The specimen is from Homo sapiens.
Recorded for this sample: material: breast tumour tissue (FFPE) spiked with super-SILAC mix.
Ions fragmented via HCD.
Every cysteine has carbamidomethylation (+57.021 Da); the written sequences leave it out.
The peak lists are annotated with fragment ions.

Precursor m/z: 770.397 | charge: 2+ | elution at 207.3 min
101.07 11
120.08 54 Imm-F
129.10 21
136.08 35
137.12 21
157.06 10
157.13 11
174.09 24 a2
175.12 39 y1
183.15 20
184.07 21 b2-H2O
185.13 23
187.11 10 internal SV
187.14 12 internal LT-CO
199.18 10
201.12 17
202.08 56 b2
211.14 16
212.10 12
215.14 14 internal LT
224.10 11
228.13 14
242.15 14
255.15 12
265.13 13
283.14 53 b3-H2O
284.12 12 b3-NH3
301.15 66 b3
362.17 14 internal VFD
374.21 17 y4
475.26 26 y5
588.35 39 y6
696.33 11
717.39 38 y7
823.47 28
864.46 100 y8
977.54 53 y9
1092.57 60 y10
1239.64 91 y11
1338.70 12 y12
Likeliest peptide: NSVFDIFELTGAAR
Confidence in the match: near certain, 99%
Calculated monoisotopic mass: 1538.7729 Da
Intensity explained: 72%
Backbone bonds with an ion: 10 of 13
From protein: Thrombospondin-1 (THBS1, P07996)
Neutral mass: 1538.779 Da